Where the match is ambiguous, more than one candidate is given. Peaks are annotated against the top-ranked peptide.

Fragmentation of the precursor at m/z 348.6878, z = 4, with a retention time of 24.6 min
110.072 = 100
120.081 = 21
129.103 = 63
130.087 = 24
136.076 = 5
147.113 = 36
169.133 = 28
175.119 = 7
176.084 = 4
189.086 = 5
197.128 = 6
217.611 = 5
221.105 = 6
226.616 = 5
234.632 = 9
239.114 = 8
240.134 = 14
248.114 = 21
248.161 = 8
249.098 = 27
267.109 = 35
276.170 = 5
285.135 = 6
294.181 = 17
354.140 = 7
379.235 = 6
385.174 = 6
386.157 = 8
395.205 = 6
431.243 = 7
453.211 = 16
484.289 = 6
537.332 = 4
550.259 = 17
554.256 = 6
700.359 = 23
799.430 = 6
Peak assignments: y(1) +K at 147.113, y(2) +T at 248.161, y(4) +HV at 484.289, y(6) +SE at 700.359, y(7) +V at 799.430, b(2) +HE at 267.109, b(3) +K at 395.205, y(1)-H2O at 129.103, y(1)-NH3 at 130.087, b(2)-H2O at 249.098, a(2) at 239.114, int PV-CO at 169.133, int PV at 197.128, int SEH at 354.140, int VSEH at 453.211, int PVSEH at 550.259, imm(H) at 110.072
Ranking:
1. HEKTPVSEHVTK: 0.99
Modifications: none
Elemental formula: C60H98N18O20
Calculated mass: 1390.7205 Da
Error: +1.2 ppm
Share of listed intensity explained: 71%
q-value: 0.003
Measured neutral mass: 1390.722 Da
Cleavage: one end was not made by the enzyme
Order not fixed by the main ion series: H1-E2, T4-P5, S7-E8, H9-V10

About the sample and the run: The sample was digested using trypsin. MS/MS acquired on Q Exactive Plus.